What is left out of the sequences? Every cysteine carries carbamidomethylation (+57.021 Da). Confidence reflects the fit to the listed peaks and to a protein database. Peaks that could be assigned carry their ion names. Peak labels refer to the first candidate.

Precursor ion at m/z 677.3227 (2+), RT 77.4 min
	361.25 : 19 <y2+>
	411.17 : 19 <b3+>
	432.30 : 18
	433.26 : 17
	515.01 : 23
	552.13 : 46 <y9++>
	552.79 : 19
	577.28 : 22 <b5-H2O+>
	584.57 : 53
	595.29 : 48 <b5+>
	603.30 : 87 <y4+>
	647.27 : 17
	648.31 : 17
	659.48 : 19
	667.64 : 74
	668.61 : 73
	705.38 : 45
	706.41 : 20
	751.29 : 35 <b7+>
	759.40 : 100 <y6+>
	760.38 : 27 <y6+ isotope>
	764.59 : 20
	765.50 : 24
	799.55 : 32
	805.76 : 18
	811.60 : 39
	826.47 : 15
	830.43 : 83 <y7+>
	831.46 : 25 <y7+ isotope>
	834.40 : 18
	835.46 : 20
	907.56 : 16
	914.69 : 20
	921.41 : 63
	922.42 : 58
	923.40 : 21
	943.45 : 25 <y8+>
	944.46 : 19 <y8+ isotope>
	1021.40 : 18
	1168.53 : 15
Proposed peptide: SYCIAGVNQWR, secure, 99%
Modifications: only the fixed ones | Molecular formula: C59H88N18O17S | Precursor mass error: +1.0 ppm | Share of listed intensity explained: 41% | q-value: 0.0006 | Order not shown by the fragments: S1-Y2, G6-V7, N8-Q9, W10-R11

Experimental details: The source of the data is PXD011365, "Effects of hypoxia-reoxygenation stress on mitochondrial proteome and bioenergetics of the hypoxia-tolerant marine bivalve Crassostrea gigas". The sample material stems from Magallana gigas. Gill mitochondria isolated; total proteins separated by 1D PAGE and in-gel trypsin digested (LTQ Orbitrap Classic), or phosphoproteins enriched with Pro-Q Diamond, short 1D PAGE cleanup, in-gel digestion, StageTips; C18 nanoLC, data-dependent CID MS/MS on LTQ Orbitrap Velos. Recorded for this sample: material: gill mitochondria; extract: phosphoprotein-enriched mitochondrial proteins. Digest: trypsin. These are CID spectra. Fragments were measured at unit resolution, so match them within 0.5 m/z.